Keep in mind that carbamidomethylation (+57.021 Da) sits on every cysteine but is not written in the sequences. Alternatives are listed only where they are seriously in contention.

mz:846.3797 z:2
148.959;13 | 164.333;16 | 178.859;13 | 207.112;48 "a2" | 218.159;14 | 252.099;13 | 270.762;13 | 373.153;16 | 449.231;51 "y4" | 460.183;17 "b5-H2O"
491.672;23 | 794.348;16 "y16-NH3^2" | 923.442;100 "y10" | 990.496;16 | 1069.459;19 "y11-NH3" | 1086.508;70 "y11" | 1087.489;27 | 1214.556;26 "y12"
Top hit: SFDGAQYSSGSGVSSQK, probability 90%
Theoretical neutral mass: 1690.7435 Da | Precursor error: +0.8 ppm | Bond coverage: 4 of 16 | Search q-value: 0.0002

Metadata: This sample is of Flavobacterium johnsoniae origin. Experimental condition: strain: CJ1827 (streptomycin-resistant derivative of ATCC 17061); material: cell lysate; medium: Casitone Yeast Extract (CYE); extract: anti-GFP co-immunoprecipitation after DSSO cross-linking. Proteins were proteolysed with trypsin. Instrument = Q Exactive Plus. Peaks come from MaxQuant's processed lists, in which most multiply charged fragments are given as 1+.